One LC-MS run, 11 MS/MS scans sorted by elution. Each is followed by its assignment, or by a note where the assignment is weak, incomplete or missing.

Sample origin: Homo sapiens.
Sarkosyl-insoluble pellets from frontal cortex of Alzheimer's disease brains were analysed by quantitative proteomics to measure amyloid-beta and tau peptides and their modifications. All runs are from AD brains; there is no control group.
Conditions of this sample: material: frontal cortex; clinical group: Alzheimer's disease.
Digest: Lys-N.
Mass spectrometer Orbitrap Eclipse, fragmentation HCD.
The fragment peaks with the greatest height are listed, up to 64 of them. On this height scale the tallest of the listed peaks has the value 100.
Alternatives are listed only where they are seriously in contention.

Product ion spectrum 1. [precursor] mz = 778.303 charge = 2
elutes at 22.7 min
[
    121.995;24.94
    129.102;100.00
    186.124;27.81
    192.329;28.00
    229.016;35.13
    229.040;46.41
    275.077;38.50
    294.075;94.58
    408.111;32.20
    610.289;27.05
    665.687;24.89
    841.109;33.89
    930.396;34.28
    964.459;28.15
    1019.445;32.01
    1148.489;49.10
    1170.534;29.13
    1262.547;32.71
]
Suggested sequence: KTC[+57.0215]VAD[+57.0215]ESAENC[+57.0215]D
Confidence in the match: less likely
Competing matches: KTC[+57.0215]VADE[+57.0215]SAENC[+57.0215]D (less likely); K[+57.0215]TC[+57.0215]VADESAENC[+57.0215]D (less likely)
Neutral mass: 1554.591 Da
Annotated peaks (first sequence):
[
    121.995;24.94 unknown
    129.102;100.00 unknown
    186.124;27.81 unknown
    192.329;28.00 unknown
    229.016;35.13 unknown
    229.040;46.41 unknown
    275.077;38.50 unknown
    294.075;94.58 y2
    408.111;32.20 unknown
    610.289;27.05 unknown
    665.687;24.89 unknown
    841.109;33.89 unknown
    930.396;34.28 b8-18
    964.459;28.15 unknown
    1019.445;32.01 b9
    1148.489;49.10 b10
    1170.534;29.13 unknown
    1262.547;32.71 unknown
]

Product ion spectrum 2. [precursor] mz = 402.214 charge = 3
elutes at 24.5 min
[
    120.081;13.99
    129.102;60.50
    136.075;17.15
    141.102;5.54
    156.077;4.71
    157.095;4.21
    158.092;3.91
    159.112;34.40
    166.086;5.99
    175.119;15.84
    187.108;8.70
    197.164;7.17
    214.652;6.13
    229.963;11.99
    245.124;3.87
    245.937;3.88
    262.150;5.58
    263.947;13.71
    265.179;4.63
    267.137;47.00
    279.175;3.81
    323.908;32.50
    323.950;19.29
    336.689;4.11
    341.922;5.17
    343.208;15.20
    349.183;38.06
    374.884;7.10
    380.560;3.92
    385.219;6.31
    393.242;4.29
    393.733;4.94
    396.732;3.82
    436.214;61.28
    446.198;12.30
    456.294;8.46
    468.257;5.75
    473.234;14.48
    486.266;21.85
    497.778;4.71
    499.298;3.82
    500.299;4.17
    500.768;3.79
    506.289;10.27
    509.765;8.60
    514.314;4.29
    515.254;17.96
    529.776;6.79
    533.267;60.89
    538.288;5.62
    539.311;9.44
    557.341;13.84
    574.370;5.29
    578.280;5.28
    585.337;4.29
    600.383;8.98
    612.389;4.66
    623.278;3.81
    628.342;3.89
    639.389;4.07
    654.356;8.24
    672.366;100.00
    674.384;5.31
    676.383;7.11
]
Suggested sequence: SVRITDPSSSR
Confidence in the match: almost certain
Monoisotopic mass: 1203.6208 Da | Neutral mass: 1203.620 Da | Residues whose order the peaks leave open: S1-V2
Annotated peaks:
[
    120.081;13.99 unknown
    129.102;60.50 unknown
    136.075;17.15 unknown
    141.102;5.54 unknown
    156.077;4.71 unknown
    157.095;4.21 unknown
    158.092;3.91 y1-17
    159.112;34.40 a2
    166.086;5.99 unknown
    175.119;15.84 y1
    187.108;8.70 b2
    197.164;7.17 unknown
    214.652;6.13 unknown
    229.963;11.99 unknown
    245.124;3.87 y2-17
    245.937;3.88 unknown
    262.150;5.58 y2
    263.947;13.71 unknown
    265.179;4.63 unknown
    267.137;47.00 y5^2
    279.175;3.81 b5^2
    323.908;32.50 unknown
    323.950;19.29 unknown
    336.689;4.11 b6^2
    341.922;5.17 unknown
    343.208;15.20 b3
    349.183;38.06 y3
    374.884;7.10 unknown
    380.560;3.92 unknown
    385.219;6.31 unknown
    393.242;4.29 unknown
    393.733;4.94 unknown
    396.732;3.82 unknown
    436.214;61.28 y4
    446.198;12.30 unknown
    456.294;8.46 b4
    468.257;5.75 unknown
    473.234;14.48 unknown
    486.266;21.85 int. RITD
    497.778;4.71 unknown
    499.298;3.82 unknown
    500.299;4.17 unknown
    500.768;3.79 unknown
    506.289;10.27 unknown
    509.765;8.60 y9^2
    514.314;4.29 unknown
    515.254;17.96 y5-18
    529.776;6.79 unknown
    533.267;60.89 y5
    538.288;5.62 unknown
    539.311;9.44 unknown
    557.341;13.84 b5
    574.370;5.29 unknown
    578.280;5.28 unknown
    585.337;4.29 unknown
    600.383;8.98 unknown
    612.389;4.66 unknown
    623.278;3.81 unknown
    628.342;3.89 unknown
    639.389;4.07 unknown
    654.356;8.24 b6-18
    672.366;100.00 b6
    674.384;5.31 unknown
    676.383;7.11 unknown
]

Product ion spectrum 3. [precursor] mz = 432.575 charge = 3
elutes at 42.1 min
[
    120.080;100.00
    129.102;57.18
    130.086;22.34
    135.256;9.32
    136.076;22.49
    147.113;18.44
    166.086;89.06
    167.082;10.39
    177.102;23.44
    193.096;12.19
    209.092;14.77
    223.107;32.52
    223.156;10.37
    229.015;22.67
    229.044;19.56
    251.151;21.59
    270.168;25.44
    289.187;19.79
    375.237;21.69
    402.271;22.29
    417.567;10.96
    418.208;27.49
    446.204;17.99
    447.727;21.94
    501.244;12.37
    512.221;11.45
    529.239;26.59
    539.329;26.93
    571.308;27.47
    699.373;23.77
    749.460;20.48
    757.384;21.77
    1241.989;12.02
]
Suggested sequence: KN[-17.0265]GYTPLHIAAK
Confidence in the match: more likely than not
Neutral mass: 1294.703 Da
Annotated peaks:
[
    120.080;100.00 unknown
    129.102;57.18 y1-18
    130.086;22.34 y1-17
    135.256;9.32 unknown
    136.076;22.49 imm. Y
    147.113;18.44 y1
    166.086;89.06 unknown
    167.082;10.39 unknown
    177.102;23.44 unknown
    193.096;12.19 unknown
    209.092;14.77 b2-17
    223.107;32.52 unknown
    223.156;10.37 unknown
    229.015;22.67 unknown
    229.044;19.56 unknown
    251.151;21.59 unknown
    270.168;25.44 y5^2
    289.187;19.79 y3
    375.237;21.69 y7^2
    402.271;22.29 y4
    417.567;10.96 unknown
    418.208;27.49 a4
    446.204;17.99 b4
    447.727;21.94 b8^2
    501.244;12.37 unknown
    512.221;11.45 unknown
    529.239;26.59 b5-18
    539.329;26.93 y5
    571.308;27.47 unknown
    699.373;23.77 unknown
    749.460;20.48 y7
    757.384;21.77 b7
    1241.989;12.02 unknown
]

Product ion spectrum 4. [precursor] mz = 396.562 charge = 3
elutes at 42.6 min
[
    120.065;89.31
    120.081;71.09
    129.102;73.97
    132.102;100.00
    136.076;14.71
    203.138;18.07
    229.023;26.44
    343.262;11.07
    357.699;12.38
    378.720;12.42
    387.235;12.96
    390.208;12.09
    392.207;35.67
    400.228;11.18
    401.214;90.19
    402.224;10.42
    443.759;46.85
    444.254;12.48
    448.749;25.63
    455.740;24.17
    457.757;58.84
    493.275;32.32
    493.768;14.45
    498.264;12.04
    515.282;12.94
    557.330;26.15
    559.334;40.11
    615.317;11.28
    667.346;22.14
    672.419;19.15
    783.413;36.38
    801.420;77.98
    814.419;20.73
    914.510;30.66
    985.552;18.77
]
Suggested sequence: SKERGGVSLAAL
Confidence in the match: about even
Competing matches: KE[+57.0215]RSGVSLAAL (less likely); [+57.0215]-KERSGVSLAAL (less likely)
Neutral mass: 1186.664 Da
Annotated peaks (first sequence):
[
    120.065;89.31 unknown
    120.081;71.09 unknown
    129.102;73.97 unknown
    132.102;100.00 y1
    136.076;14.71 unknown
    203.138;18.07 y2
    229.023;26.44 unknown
    343.262;11.07 unknown
    357.699;12.38 b7^2
    378.720;12.42 unknown
    387.235;12.96 unknown
    390.208;12.09 unknown
    392.207;35.67 b8-18^2
    400.228;11.18 unknown
    401.214;90.19 b8^2
    402.224;10.42 unknown
    443.759;46.85 unknown
    444.254;12.48 unknown
    448.749;25.63 b9-18^2
    455.740;24.17 unknown
    457.757;58.84 b9^2
    493.275;32.32 b10^2
    493.768;14.45 unknown
    498.264;12.04 unknown
    515.282;12.94 unknown
    557.330;26.15 unknown
    559.334;40.11 unknown
    615.317;11.28 b6
    667.346;22.14 unknown
    672.419;19.15 unknown
    783.413;36.38 b8-18
    801.420;77.98 b8
    814.419;20.73 unknown
    914.510;30.66 b9
    985.552;18.77 b10
]

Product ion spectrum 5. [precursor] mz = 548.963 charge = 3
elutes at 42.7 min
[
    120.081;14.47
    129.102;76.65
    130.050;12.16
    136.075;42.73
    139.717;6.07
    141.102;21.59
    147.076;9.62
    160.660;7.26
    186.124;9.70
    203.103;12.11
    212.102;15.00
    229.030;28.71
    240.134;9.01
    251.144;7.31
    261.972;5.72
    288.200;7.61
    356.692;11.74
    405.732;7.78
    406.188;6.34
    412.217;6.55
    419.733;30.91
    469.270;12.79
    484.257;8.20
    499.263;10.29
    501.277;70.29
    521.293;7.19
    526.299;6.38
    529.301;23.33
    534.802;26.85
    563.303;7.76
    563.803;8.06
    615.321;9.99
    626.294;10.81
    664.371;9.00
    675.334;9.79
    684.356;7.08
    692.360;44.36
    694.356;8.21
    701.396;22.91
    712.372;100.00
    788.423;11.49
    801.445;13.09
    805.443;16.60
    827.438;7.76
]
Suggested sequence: [+57.0215]-KTIEYLQPNPASRA
Confidence in the match: less likely
Competing matches: KTIE[+57.0215]YLQPNPASRA (less likely)
Neutral mass: 1643.867 Da
Annotated peaks (first sequence):
[
    120.081;14.47 unknown
    129.102;76.65 unknown
    130.050;12.16 unknown
    136.075;42.73 imm. Y
    139.717;6.07 unknown
    141.102;21.59 unknown
    147.076;9.62 unknown
    160.660;7.26 unknown
    186.124;9.70 b1
    203.103;12.11 unknown
    212.102;15.00 int. PN
    229.030;28.71 unknown
    240.134;9.01 unknown
    251.144;7.31 y5^2
    261.972;5.72 unknown
    288.200;7.61 unknown
    356.692;11.74 y7^2
    405.732;7.78 unknown
    406.188;6.34 unknown
    412.217;6.55 unknown
    419.733;30.91 unknown
    469.270;12.79 unknown
    484.257;8.20 y5-17
    499.263;10.29 unknown
    501.277;70.29 y5
    521.293;7.19 unknown
    526.299;6.38 unknown
    529.301;23.33 b4
    534.802;26.85 unknown
    563.303;7.76 unknown
    563.803;8.06 b9-18^2
    615.321;9.99 y6
    626.294;10.81 unknown
    664.371;9.00 a5
    675.334;9.79 b5-17
    684.356;7.08 unknown
    692.360;44.36 b5
    694.356;8.21 y7-18
    701.396;22.91 unknown
    712.372;100.00 y7
    788.423;11.49 b6-17
    801.445;13.09 unknown
    805.443;16.60 b6
    827.438;7.76 unknown
]

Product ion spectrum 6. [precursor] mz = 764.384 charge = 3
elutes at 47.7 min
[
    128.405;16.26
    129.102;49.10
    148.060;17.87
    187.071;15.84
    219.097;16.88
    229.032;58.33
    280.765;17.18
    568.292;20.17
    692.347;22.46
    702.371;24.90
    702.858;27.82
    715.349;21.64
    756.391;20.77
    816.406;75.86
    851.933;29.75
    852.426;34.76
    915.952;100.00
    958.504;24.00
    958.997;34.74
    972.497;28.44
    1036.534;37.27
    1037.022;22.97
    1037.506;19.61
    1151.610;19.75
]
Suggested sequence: KGRARQYTSPEEIDAQLQAE selected as M+1
Confidence in the match: highly likely
Monoisotopic mass: 2289.1349 Da | Neutral mass: 2290.130 Da (M+1 peak) | Residues whose order the peaks leave open: K1-D14
Annotated peaks:
[
    128.405;16.26 unknown
    129.102;49.10 unknown
    148.060;17.87 y1
    187.071;15.84 int. DA
    219.097;16.88 y2
    229.032;58.33 unknown
    280.765;17.18 unknown
    568.292;20.17 unknown
    692.347;22.46 unknown
    702.371;24.90 unknown
    702.858;27.82 unknown
    715.349;21.64 unknown
    756.391;20.77 unknown
    816.406;75.86 b14^2
    851.933;29.75 b15^2
    852.426;34.76 unknown
    915.952;100.00 b16^2
    958.504;24.00 unknown
    958.997;34.74 unknown
    972.497;28.44 b17^2
    1036.534;37.27 b18^2
    1037.022;22.97 unknown
    1037.506;19.61 unknown
    1151.610;19.75 unknown
]

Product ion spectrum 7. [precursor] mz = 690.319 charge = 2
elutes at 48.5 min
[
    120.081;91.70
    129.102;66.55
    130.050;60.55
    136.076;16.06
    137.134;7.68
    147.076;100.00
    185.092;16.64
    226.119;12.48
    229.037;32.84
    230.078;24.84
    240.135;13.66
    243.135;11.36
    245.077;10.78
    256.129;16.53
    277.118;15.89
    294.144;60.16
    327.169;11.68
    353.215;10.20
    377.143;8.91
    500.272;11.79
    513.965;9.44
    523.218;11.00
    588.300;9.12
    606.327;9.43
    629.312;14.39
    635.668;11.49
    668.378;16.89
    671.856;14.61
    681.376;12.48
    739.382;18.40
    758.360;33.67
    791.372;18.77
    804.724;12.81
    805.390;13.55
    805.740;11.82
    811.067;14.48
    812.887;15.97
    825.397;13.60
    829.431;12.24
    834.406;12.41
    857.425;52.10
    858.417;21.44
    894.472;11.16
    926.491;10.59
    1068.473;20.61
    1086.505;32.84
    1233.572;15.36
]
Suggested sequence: KELEEEVNN[+0.9840]FQ
Confidence in the match: more likely than not
Competing matches: KELEEEVN[+0.9840]NFQ (less likely)
Neutral mass: 1378.623 Da
Annotated peaks (first sequence):
[
    120.081;91.70 imm. F
    129.102;66.55 unknown
    130.050;60.55 y1-17
    136.076;16.06 unknown
    137.134;7.68 unknown
    147.076;100.00 y1
    185.092;16.64 unknown
    226.119;12.48 unknown
    229.037;32.84 unknown
    230.078;24.84 int. NN[+0.9840]
    240.135;13.66 b2-18
    243.135;11.36 int. EL
    245.077;10.78 unknown
    256.129;16.53 unknown
    277.118;15.89 y2-17
    294.144;60.16 y2
    327.169;11.68 unknown
    353.215;10.20 b3-18
    377.143;8.91 int. NN[+0.9840]F
    500.272;11.79 b4
    513.965;9.44 unknown
    523.218;11.00 y4
    588.300;9.12 unknown
    606.327;9.43 unknown
    629.312;14.39 b5
    635.668;11.49 unknown
    668.378;16.89 unknown
    671.856;14.61 unknown
    681.376;12.48 unknown
    739.382;18.40 unknown
    758.360;33.67 b6
    791.372;18.77 unknown
    804.724;12.81 unknown
    805.390;13.55 unknown
    805.740;11.82 unknown
    811.067;14.48 unknown
    812.887;15.97 unknown
    825.397;13.60 unknown
    829.431;12.24 a7
    834.406;12.41 unknown
    857.425;52.10 b7
    858.417;21.44 unknown
    894.472;11.16 unknown
    926.491;10.59 unknown
    1068.473;20.61 b9-18
    1086.505;32.84 b9
    1233.572;15.36 b10
]

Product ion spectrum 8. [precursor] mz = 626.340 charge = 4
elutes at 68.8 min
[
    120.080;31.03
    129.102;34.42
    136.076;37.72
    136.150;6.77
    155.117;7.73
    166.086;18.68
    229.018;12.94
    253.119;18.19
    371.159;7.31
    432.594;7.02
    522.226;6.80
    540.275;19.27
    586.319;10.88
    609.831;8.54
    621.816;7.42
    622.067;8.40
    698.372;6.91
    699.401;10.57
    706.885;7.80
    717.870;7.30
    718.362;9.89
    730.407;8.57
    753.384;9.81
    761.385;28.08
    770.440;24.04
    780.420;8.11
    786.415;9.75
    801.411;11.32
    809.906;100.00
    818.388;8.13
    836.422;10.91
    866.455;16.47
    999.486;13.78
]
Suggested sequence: KTDIQIALPSGC[+57.0215]YGRVAPRSGLAA selected as M+1
Confidence in the match: highly likely
Monoisotopic mass: 2500.3220 Da | Neutral mass: 2501.331 Da (M+1 peak) | Residues whose order the peaks leave open: K1-Q5, G11-A24
Annotated peaks:
[
    120.080;31.03 unknown
    129.102;34.42 unknown
    136.076;37.72 imm. Y
    136.150;6.77 unknown
    155.117;7.73 unknown
    166.086;18.68 unknown
    229.018;12.94 unknown
    253.119;18.19 unknown
    371.159;7.31 unknown
    432.594;7.02 unknown
    522.226;6.80 unknown
    540.275;19.27 y16^3
    586.319;10.88 b5
    609.831;8.54 unknown
    621.816;7.42 unknown
    622.067;8.40 unknown
    698.372;6.91 unknown
    699.401;10.57 b6
    706.885;7.80 unknown
    717.870;7.30 y14^2
    718.362;9.89 unknown
    730.407;8.57 unknown
    753.384;9.81 unknown
    761.385;28.08 y15^2
    770.440;24.04 b7
    780.420;8.11 unknown
    786.415;9.75 unknown
    801.411;11.32 y16-17^2
    809.906;100.00 y16^2
    818.388;8.13 unknown
    836.422;10.91 unknown
    866.455;16.47 y17^2
    999.486;13.78 unknown
]

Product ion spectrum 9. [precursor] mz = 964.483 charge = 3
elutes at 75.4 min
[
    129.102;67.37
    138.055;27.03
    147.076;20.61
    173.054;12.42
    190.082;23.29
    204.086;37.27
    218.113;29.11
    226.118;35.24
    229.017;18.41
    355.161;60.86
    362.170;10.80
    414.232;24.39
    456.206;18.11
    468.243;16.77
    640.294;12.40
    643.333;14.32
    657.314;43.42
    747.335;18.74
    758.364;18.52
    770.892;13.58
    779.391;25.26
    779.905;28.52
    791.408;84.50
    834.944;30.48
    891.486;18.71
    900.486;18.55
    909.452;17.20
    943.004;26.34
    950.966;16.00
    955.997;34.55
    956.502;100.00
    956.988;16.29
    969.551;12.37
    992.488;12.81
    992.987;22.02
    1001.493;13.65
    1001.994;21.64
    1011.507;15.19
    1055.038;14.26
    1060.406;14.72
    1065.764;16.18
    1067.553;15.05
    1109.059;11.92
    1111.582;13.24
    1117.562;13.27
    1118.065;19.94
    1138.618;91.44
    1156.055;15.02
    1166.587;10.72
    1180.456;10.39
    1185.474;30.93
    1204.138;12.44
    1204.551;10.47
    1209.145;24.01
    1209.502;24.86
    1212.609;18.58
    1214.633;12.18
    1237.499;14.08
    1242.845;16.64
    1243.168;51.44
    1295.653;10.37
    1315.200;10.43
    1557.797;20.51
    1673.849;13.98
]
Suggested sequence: KIVQTYHVNMAGTNPYTTITPQEING selected as M+1
Confidence in the match: highly likely
Monoisotopic mass: 2889.4331 Da | Neutral mass: 2890.427 Da (M+1 peak) | Residues whose order the peaks leave open: K1-V8, N9-M10, G12-N14, P15-Y16, T17-I19, P21-I24, N25-G26
Annotated peaks:
[
    129.102;67.37 unknown
    138.055;27.03 unknown
    147.076;20.61 unknown
    173.054;12.42 y2-17
    190.082;23.29 y2
    204.086;37.27 unknown
    218.113;29.11 unknown
    226.118;35.24 unknown
    229.017;18.41 unknown
    355.161;60.86 unknown
    362.170;10.80 unknown
    414.232;24.39 unknown
    456.206;18.11 unknown
    468.243;16.77 unknown
    640.294;12.40 y6-17
    643.333;14.32 b11^2
    657.314;43.42 y6
    747.335;18.74 unknown
    758.364;18.52 y7
    770.892;13.58 unknown
    779.391;25.26 b14^2
    779.905;28.52 unknown
    791.408;84.50 unknown
    834.944;30.48 unknown
    891.486;18.71 unknown
    900.486;18.55 unknown
    909.452;17.20 b16^2
    943.004;26.34 unknown
    950.966;16.00 b17-18^2
    955.997;34.55 unknown
    956.502;100.00 unknown
    956.988;16.29 unknown
    969.551;12.37 b8
    992.488;12.81 unknown
    992.987;22.02 unknown
    1001.493;13.65 b18-18^2
    1001.994;21.64 b18-17^2
    1011.507;15.19 unknown
    1055.038;14.26 unknown
    1060.406;14.72 unknown
    1065.764;16.18 unknown
    1067.553;15.05 unknown
    1109.059;11.92 b20-17^2
    1111.582;13.24 unknown
    1117.562;13.27 b20^2
    1118.065;19.94 b20^2 iso1
    1138.618;91.44 unknown
    1156.055;15.02 unknown
    1166.587;10.72 unknown
    1180.456;10.39 unknown
    1185.474;30.93 unknown
    1204.138;12.44 unknown
    1204.551;10.47 unknown
    1209.145;24.01 unknown
    1209.502;24.86 unknown
    1212.609;18.58 unknown
    1214.633;12.18 b10
    1237.499;14.08 unknown
    1242.845;16.64 unknown
    1243.168;51.44 unknown
    1295.653;10.37 unknown
    1315.200;10.43 unknown
    1557.797;20.51 b14
    1673.849;13.98 unknown
]

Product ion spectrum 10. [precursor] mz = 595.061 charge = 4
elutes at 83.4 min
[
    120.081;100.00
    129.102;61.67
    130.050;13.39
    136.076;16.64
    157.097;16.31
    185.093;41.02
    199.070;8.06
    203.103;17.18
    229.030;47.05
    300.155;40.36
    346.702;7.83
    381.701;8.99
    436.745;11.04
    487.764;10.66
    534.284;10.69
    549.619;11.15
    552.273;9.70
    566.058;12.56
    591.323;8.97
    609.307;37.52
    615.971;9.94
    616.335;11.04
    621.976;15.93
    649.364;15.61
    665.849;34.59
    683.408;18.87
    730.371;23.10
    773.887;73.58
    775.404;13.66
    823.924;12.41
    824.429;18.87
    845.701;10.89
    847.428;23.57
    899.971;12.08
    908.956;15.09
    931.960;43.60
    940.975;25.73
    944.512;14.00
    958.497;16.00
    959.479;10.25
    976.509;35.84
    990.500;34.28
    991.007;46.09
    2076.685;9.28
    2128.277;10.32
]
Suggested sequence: KLALQEFSELNERMAELRAQ selected as M+1
Confidence in the match: highly likely
Monoisotopic mass: 2375.2267 Da | Neutral mass: 2376.215 Da (M+1 peak) | Residues whose order the peaks leave open: K1-E6, N11-E12, R13-Q20
Annotated peaks:
[
    120.081;100.00 imm. F
    129.102;61.67 unknown
    130.050;13.39 y1-17
    136.076;16.64 unknown
    157.097;16.31 unknown
    185.093;41.02 unknown
    199.070;8.06 unknown
    203.103;17.18 unknown
    229.030;47.05 unknown
    300.155;40.36 unknown
    346.702;7.83 unknown
    381.701;8.99 unknown
    436.745;11.04 unknown
    487.764;10.66 y8^2
    534.284;10.69 unknown
    549.619;11.15 unknown
    552.273;9.70 unknown
    566.058;12.56 unknown
    591.323;8.97 unknown
    609.307;37.52 y10^2
    615.971;9.94 unknown
    616.335;11.04 unknown
    621.976;15.93 unknown
    649.364;15.61 unknown
    665.849;34.59 y11^2
    683.408;18.87 b6
    730.371;23.10 y12^2
    773.887;73.58 y13^2
    775.404;13.66 unknown
    823.924;12.41 unknown
    824.429;18.87 unknown
    845.701;10.89 unknown
    847.428;23.57 y14^2
    899.971;12.08 unknown
    908.956;15.09 unknown
    931.960;43.60 unknown
    940.975;25.73 unknown
    944.512;14.00 unknown
    958.497;16.00 unknown
    959.479;10.25 unknown
    976.509;35.84 unknown
    990.500;34.28 unknown
    991.007;46.09 unknown
    2076.685;9.28 unknown
    2128.277;10.32 unknown
]

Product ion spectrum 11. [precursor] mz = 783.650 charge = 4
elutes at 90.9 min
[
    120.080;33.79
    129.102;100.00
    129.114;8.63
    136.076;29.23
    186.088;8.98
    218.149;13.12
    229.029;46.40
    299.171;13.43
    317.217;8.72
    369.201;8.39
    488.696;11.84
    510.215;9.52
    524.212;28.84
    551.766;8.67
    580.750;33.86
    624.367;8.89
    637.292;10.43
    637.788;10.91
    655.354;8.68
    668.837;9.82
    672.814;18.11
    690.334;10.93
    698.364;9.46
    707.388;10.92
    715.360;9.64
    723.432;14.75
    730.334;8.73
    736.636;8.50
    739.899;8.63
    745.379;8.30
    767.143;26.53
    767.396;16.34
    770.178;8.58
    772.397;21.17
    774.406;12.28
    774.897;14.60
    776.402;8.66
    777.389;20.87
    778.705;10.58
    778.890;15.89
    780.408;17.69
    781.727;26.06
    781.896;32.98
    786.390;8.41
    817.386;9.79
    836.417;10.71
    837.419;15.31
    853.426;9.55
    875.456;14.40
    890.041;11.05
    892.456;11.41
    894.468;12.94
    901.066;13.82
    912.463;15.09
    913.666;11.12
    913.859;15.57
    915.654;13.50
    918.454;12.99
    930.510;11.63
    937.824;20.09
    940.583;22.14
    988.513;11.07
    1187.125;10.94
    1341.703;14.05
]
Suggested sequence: KC[+57.0215]HDFQC[+57.0215]ALLANLFASEGQPGKVIEVKA selected as M+1
Confidence in the match: highly likely
Monoisotopic mass: 3129.5740 Da | Neutral mass: 3130.571 Da (M+1 peak) | Residues whose order the peaks leave open: K1-C7, N12-L13, F14-Q19, P20-E25, K27-A28
Annotated peaks:
[
    120.080;33.79 imm. F
    129.102;100.00 unknown
    129.114;8.63 unknown
    136.076;29.23 unknown
    186.088;8.98 unknown
    218.149;13.12 y2
    229.029;46.40 unknown
    299.171;13.43 int. LAN
    317.217;8.72 y3
    369.201;8.39 unknown
    488.696;11.84 b7^2
    510.215;9.52 unknown
    524.212;28.84 b8^2
    551.766;8.67 unknown
    580.750;33.86 b9^2
    624.367;8.89 unknown
    637.292;10.43 b10^2
    637.788;10.91 b10^2 iso1
    655.354;8.68 unknown
    668.837;9.82 unknown
    672.814;18.11 b11^2
    690.334;10.93 unknown
    698.364;9.46 y14-17^2
    707.388;10.92 unknown
    715.360;9.64 unknown
    723.432;14.75 unknown
    730.334;8.73 unknown
    736.636;8.50 unknown
    739.899;8.63 unknown
    745.379;8.30 unknown
    767.143;26.53 unknown
    767.396;16.34 unknown
    770.178;8.58 unknown
    772.397;21.17 unknown
    774.406;12.28 unknown
    774.897;14.60 unknown
    776.402;8.66 unknown
    777.389;20.87 unknown
    778.705;10.58 unknown
    778.890;15.89 precursor-18^4
    780.408;17.69 unknown
    781.727;26.06 unknown
    781.896;32.98 unknown
    786.390;8.41 b13^2
    817.386;9.79 unknown
    836.417;10.71 unknown
    837.419;15.31 unknown
    853.426;9.55 unknown
    875.456;14.40 unknown
    890.041;11.05 unknown
    892.456;11.41 unknown
    894.468;12.94 unknown
    901.066;13.82 unknown
    912.463;15.09 unknown
    913.666;11.12 unknown
    913.859;15.57 unknown
    915.654;13.50 unknown
    918.454;12.99 unknown
    930.510;11.63 unknown
    937.824;20.09 unknown
    940.583;22.14 y9
    988.513;11.07 unknown
    1187.125;10.94 unknown
    1341.703;14.05 unknown
]